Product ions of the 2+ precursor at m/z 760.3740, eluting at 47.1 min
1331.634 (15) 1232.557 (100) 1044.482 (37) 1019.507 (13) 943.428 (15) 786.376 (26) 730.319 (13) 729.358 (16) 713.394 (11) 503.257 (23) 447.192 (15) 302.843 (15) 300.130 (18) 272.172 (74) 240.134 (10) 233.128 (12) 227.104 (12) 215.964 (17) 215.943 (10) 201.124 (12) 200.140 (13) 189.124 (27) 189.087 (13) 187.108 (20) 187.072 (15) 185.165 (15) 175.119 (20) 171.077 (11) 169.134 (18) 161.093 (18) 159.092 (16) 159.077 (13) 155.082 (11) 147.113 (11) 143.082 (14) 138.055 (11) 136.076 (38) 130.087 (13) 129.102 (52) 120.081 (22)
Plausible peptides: {"STTGRPEGPYADVLG": "very likely"}
Mods: none; Chemical formula: C65H102N18O24; Calculated mass: 1518.7314 Da; Precursor mass error: +1.3 ppm; Intensity explained: 36%; Bonds covered: 6 of 14; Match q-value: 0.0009; Order taken from the database: S1-T2, T3-R5, P6-E7, P9-D12, L14-G15
Peak annotations: 136.076 = immonium Y, 161.093 = a2, 171.077 = b2-H2O, 189.087 = b2, 189.124 = y2, 447.192 = internal-EGPY, 503.257 = b5, 729.358 = b7, 786.376 = b8, 1232.557 = b12, 1331.634 = b13

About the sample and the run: Experimental condition: material: conidial surface peptides (trypsin shaving); medium: potato dextrose agar. The protein sample was treated with trypsin for digestion. The experiment used Q Exactive HF as its mass spectrometer.